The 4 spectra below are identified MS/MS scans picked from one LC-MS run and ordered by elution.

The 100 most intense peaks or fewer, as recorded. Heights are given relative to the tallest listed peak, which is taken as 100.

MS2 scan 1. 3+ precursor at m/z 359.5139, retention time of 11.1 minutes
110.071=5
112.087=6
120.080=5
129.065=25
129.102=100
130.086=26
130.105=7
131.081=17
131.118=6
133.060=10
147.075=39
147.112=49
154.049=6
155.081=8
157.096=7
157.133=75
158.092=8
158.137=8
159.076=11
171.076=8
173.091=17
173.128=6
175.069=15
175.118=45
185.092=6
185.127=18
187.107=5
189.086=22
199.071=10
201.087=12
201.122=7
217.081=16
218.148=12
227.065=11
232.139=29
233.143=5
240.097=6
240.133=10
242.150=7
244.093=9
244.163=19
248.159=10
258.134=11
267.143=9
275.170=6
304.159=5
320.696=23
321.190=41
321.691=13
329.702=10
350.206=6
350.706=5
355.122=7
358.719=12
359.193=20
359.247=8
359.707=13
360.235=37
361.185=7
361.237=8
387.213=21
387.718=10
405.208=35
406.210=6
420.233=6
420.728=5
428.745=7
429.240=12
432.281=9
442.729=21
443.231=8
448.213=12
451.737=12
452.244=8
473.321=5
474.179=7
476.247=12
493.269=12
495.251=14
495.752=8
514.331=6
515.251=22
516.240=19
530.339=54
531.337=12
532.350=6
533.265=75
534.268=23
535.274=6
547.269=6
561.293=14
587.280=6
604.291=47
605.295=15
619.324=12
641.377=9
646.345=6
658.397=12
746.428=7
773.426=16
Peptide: SSEDQGIKGR
Confidence: 99%
PTMs: none; Formula: C42H73N15O18; Protein: Death-inducer obliterator 1 (DIDO1, Q9BTC0)
Ions assigned:
112.087,imm(R-NH3)
147.075,a(2)
158.092,y(1)-NH3
175.069,b(2)
175.118,y(1)
232.139,y(2)
233.143,y(2) 13C
321.190,y(6)-NH3++
321.691,y(6)-NH3++ 13C
329.702,y(6)++
387.213,y(7)++
387.718,y(7)++ 13C
442.729,y(8)-H2O++
443.231,y(8)-H2O++ 13C
451.737,y(8)++
473.321,y(4)
495.251,y(9)++
495.752,y(9)++ 13C
530.339,y(5)
531.337,y(5) 13C
658.397,y(6)
773.426,y(7)

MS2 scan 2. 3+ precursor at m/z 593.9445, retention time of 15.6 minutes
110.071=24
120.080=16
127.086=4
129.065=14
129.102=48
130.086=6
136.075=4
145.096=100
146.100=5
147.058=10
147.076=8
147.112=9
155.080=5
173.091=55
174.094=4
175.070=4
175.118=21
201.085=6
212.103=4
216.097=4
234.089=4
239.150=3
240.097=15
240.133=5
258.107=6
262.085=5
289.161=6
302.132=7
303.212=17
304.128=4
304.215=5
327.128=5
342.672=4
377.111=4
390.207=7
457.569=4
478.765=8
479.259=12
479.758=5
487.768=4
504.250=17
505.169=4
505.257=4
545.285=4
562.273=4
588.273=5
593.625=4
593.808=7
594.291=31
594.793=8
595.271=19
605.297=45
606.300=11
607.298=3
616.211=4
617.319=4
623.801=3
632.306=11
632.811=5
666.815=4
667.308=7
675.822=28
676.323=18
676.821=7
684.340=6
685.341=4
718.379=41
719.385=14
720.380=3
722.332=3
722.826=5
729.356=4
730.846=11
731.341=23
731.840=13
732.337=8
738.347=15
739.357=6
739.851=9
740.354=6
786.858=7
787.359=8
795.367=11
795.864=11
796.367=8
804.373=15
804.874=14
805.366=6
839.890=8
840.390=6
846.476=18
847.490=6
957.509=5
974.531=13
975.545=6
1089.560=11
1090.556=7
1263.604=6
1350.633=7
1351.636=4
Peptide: TAEQSC[+71.0371]DQKLTNTNR
Confidence: 90%
Protein: E3 ubiquitin-protein ligase UHRF1 (UHRF1, Q96T88)
Ions assigned:
145.096,a(2)
146.100,a(2) 13C
155.080,b(2)-H2O
173.091,b(2)
174.094,b(2) 13C
175.118,y(1)
201.085,int. AE
216.097,int. QS
234.089,int. SC[+71.0371]-CO
240.097,int. EQ-H2O
258.107,int. EQ
262.085,int. SC[+71.0371]
289.161,y(2)
302.132,b(3)
377.111,int. SC[+71.0371]D
390.207,y(3)
478.765,y(8)-H2O++
479.259,y(8)-NH3++
479.758,y(8)-NH3++ 13C
487.768,y(8)++
504.250,y(4)
505.169,int. QSC[+71.0371]D
505.257,y(4) 13C
545.285,y(9)++
588.273,b(10)++
605.297,y(5)
606.300,y(5) 13C
607.298,y(5) 13C2
632.306,y(10)++
632.811,y(10)++ 13C
666.815,y(11)-H2O++
667.308,y(11)-NH3++
675.822,y(11)++
676.323,y(11)++ 13C
676.821,y(11)++ 13C2
718.379,y(6)
719.385,y(6) 13C
730.846,y(12)-H2O++
731.341,y(12)-NH3++
731.840,y(12)-NH3++ 13C
732.337,y(12)-NH3++ 13C2
739.851,y(12)++
740.354,y(12)++ 13C
795.367,y(13)-H2O++
795.864,y(13)-H2O++ 13C
796.367,y(13)-H2O++ 13C2
804.373,y(13)++
804.874,y(13)++ 13C
839.890,y(14)++
840.390,y(14)++ 13C
846.476,y(7)
957.509,y(8)-NH3
974.531,y(8)
1089.560,y(9)
1090.556,y(9) 13C
1263.604,y(10)
1350.633,y(11)
1351.636,y(11) 13C

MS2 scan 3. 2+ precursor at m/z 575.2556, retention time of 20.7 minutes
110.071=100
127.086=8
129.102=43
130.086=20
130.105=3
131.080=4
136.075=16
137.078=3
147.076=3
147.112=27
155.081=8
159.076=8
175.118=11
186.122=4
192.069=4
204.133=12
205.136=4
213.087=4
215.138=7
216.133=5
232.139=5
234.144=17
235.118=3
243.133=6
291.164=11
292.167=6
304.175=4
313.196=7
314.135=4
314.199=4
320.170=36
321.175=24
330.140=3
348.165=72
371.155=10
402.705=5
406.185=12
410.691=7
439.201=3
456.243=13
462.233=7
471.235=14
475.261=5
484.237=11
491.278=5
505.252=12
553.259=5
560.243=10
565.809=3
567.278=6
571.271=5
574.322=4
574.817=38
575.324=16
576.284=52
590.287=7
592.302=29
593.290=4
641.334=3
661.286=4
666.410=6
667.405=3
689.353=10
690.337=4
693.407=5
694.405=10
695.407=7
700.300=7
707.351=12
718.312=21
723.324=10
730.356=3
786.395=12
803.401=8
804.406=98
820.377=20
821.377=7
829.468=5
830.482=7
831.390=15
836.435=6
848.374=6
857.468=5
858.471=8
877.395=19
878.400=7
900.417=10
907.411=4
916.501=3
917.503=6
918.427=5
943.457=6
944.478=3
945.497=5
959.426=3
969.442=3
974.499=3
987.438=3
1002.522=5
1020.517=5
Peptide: TGNGPMSVC[+71.0371]GR
Confidence: 90%
Protein: Double-stranded RNA-binding protein Staufen homolog 1 (STAU1, O95793)
Ions assigned:
131.080,a(2)
159.076,b(2)
175.118,y(1)
232.139,y(2)
330.140,b(4)
406.185,y(3)
410.691,y(7)++
439.201,y(8)++
505.252,y(4)
723.324,y(6)
820.377,y(7)
821.377,y(7) 13C
877.395,y(8)
878.400,y(8) 13C

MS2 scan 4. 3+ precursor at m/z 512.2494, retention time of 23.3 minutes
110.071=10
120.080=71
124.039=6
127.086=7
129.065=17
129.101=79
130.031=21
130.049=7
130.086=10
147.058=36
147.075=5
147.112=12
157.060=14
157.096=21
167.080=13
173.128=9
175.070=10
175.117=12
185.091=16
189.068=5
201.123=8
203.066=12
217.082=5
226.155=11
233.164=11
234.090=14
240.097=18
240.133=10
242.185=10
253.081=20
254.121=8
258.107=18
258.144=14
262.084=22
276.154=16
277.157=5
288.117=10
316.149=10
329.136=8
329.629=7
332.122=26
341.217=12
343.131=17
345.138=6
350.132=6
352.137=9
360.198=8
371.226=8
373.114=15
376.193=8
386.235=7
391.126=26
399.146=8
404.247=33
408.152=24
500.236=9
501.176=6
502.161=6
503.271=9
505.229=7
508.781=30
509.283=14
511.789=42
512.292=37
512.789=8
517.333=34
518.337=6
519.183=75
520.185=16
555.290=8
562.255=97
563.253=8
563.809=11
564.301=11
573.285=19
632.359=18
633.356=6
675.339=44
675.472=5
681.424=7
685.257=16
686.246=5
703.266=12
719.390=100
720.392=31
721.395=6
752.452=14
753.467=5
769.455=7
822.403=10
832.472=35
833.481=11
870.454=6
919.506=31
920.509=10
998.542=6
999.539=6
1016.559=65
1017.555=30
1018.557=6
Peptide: C[+71.0371]SEQPSISDIKEK
Confidence: 90%
Protein: Helicase-like transcription factor (HLTF, Q14527)
Ions assigned:
129.101,y(1)-H2O
130.086,y(1)-NH3
147.058,a(1)
147.112,y(1)
157.096,int. PS-CO
167.080,int. PS-H2O
173.128,int. SI-CO
175.070,int. SD-CO
185.091,int. PS
201.123,int. SI
203.066,int. SD
217.082,int. SE
234.090,a(2)
240.097,int. EQ-H2O
242.185,int. IK
258.107,int. EQ
258.144,y(2)-H2O
262.084,b(2)
276.154,y(2)
277.157,y(2) 13C
316.149,int. ISD
345.138,int. SEQ
360.198,y(6)++
371.226,int. IKE
373.114,b(3)-H2O
386.235,y(3)-H2O
391.126,b(3)
404.247,y(3)
500.236,int. PSISD
501.176,b(4)-H2O
502.161,b(4)-NH3
508.781,y(9)++
509.283,y(9)++ 13C
517.333,y(4)
518.337,y(4) 13C
519.183,b(4)
520.185,b(4) 13C
563.809,y(10)-H2O++
564.301,y(10)-NH3++
632.359,y(5)
685.257,b(6)-H2O
686.246,b(6)-NH3
703.266,b(6)
719.390,y(6)
720.392,y(6) 13C
721.395,y(6) 13C2
832.472,y(7)
833.481,y(7) 13C
919.506,y(8)
920.509,y(8) 13C
998.542,y(9)-H2O
999.539,y(9)-H2O 13C
1016.559,y(9)
1017.555,y(9) 13C
1018.557,y(9) 13C2

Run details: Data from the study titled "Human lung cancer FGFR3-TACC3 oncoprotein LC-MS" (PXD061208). Taxonomy: Homo sapiens. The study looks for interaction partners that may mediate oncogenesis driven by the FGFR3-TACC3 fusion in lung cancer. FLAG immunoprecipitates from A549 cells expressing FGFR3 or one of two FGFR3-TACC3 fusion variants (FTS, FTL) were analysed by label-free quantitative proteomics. Sample details: strain: A549; material: cell lysate immunoprecipitate; extract: anti-FLAG immunoprecipitation. The proteins had been digested by trypsin. Data were collected with HCD fragmentation on Orbitrap Exploris 480.